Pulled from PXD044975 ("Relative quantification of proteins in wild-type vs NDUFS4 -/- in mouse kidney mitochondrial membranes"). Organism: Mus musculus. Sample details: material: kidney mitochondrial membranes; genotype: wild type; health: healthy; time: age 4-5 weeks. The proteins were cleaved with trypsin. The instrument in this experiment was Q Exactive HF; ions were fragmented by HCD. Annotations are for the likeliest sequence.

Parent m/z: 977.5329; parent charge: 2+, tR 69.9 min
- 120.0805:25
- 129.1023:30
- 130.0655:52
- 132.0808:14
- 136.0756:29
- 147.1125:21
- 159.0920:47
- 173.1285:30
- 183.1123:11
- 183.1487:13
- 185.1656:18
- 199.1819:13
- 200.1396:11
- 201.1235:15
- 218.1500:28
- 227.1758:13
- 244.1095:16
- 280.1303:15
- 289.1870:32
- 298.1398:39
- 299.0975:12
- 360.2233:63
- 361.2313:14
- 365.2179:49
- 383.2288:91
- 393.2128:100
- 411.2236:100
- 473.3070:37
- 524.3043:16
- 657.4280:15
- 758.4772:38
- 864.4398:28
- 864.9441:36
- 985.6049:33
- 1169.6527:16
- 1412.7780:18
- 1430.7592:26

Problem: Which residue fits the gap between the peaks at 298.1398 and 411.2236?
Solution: A difference of 113.0838 is observed; it matches leucine or isoleucine (L/I), residue mass 113.0841.

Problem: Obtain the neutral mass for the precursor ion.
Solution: 1953.051 Da, the result of (m/z minus 1.00728) times 2.

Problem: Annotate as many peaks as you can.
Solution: 147.1125: y1 +K | 218.1500: y2 +A | 289.1870: y3 +A | 360.2233: y4 +A | 473.3070: y5 +I | 657.4280: y7 +AL | 758.4772: y8 +T | 985.6049: y11 +GGI | 1430.7592: y15 | 298.1398: b3 +(pyro)-QVS | 411.2236: b4 +L | 524.3043: b5 +L | 129.1023: y1-H2O | 200.1396: y2-H2O | 201.1235: y2-NH3 | 1169.6527: y13-H2O | 280.1303: b3-H2O | 393.2128: b4-H2O | 183.1123: a2 | 383.2288: a4 | 199.1819: LL-CO internal | 227.1758: LL internal | 244.1095: GW internal | 159.0920: immonium W

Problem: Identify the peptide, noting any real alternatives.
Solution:
1) (pyro)-QVSLLGWSDGGITALIAAAK (0.99)

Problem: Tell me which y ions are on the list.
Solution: y1, y2, y3, y4, y5, y7, y8, y11 and y15.

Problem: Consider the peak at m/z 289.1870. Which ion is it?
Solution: That's y3 at m/z 289.1870, in other words the last 3 residues (AAK), charge 1+.

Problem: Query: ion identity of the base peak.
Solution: m/z 393.2128 represents b4-H2O, namely the first 4 residues (QVSL), charge 1+ after loss of water.

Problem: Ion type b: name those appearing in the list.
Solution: b3, b4 and b5.